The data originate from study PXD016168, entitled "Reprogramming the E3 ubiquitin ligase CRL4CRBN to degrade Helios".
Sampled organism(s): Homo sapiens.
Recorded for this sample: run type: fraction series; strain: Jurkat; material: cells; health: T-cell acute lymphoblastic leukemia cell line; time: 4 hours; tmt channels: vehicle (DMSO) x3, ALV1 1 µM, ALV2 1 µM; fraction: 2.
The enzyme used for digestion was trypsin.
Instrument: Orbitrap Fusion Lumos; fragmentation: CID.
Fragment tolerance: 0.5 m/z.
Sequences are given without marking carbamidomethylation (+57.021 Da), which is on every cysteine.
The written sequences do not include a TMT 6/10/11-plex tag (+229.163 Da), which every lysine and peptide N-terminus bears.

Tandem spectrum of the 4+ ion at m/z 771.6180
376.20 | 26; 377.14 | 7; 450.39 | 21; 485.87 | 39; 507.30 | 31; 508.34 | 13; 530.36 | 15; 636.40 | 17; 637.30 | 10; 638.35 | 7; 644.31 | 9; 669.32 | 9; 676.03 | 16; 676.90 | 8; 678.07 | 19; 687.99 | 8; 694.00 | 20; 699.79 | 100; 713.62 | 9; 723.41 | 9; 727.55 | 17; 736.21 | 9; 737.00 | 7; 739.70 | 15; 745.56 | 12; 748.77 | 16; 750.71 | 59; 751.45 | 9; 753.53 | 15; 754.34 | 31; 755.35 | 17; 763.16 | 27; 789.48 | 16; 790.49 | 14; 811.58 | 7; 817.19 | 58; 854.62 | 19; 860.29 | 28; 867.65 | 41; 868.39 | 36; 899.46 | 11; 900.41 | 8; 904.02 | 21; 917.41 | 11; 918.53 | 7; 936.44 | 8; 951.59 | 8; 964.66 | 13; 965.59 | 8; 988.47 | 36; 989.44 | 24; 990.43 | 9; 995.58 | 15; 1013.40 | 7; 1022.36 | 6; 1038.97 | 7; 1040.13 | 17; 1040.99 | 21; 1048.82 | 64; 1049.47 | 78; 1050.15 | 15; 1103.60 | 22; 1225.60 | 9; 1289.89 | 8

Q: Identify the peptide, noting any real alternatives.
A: GVEEEGSAPAGCGFRPASSENEEMK, 0.99

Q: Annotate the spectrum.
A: 376.20 (y(1)); 377.14 (y(1) M+1); 507.30 (y(2)); 508.34 (y(2) M+1); 636.40 (y(3)); 644.31 (b(4)); 676.03 (y(10)++); 699.79 (y(17)+++); 754.34 (y(11)++); 789.48 (b(14)++); 867.65 (b(15)++); 899.46 (b(7)-H2O); 917.41 (b(7)); 918.53 (b(7) M+1); 951.59 (b(17)++); 964.66 (y(15)++); 988.47 (b(8)); 989.44 (b(8) M+1); 1038.97 (b(19)++); 1048.82 (y(17)++)

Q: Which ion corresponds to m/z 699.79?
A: m/z: 699.79 | Ion: y(17)+++ | Description: the last 17 residues (PAGCGFRPASSENEEMK), charge 3+